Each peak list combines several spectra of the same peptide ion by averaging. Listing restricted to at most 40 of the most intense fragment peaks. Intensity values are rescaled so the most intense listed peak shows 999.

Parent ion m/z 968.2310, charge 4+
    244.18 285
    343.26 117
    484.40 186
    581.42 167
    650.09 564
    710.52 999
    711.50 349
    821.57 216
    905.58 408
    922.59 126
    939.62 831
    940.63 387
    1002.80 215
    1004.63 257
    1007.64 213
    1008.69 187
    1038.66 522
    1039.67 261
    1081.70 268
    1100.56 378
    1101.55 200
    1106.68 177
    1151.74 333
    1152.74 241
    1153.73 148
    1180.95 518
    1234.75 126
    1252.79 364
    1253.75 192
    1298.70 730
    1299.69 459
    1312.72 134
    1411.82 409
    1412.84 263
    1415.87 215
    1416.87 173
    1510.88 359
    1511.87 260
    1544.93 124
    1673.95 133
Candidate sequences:
- VVGSTHPEFTAGDLVWGLSGWEEYTLVTQPESLHK, 90%
Modified residues: none
Molecular formula: C177H261N43O55
Calculated mass: 3868.8948 Da
Explained intensity: 77%
Order not shown by the fragments: V1-S4, T5-H6, P7-D13, W16-L18, S19-W21, T28-Q29, P30-E31, S32-K35
Identified fragments:
m/z 484.40: y4
m/z 710.52: y6
m/z 939.62: y8
m/z 1038.66: y9
m/z 1151.74: y10
m/z 1252.79: y11
m/z 1415.87: y12
m/z 1544.93: y13
m/z 1673.95: y14
m/z 1002.80: y17^2+
m/z 1180.95: y20^2+
m/z 343.26: b4
m/z 581.42: b6
m/z 1298.70: b13
m/z 650.09: b13^2+
m/z 1411.82: b14
m/z 1510.88: b15
m/z 821.57: y7-NH3
m/z 922.59: y8-NH3
m/z 1234.75: y11-H2O
m/z 711.50: y6 M+1
m/z 940.63: y8 M+1
m/z 1039.67: y9 M+1
m/z 1152.74: y10 M+1
m/z 1253.75: y11 M+1
m/z 1299.69: b13 M+1
m/z 1412.84: b14 M+1
m/z 1511.87: b15 M+1

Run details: The sample analysed here came from Zea mays. The experiment used HCD for fragmentation. Fragment masses are of low resolution, good to about 0.5 m/z.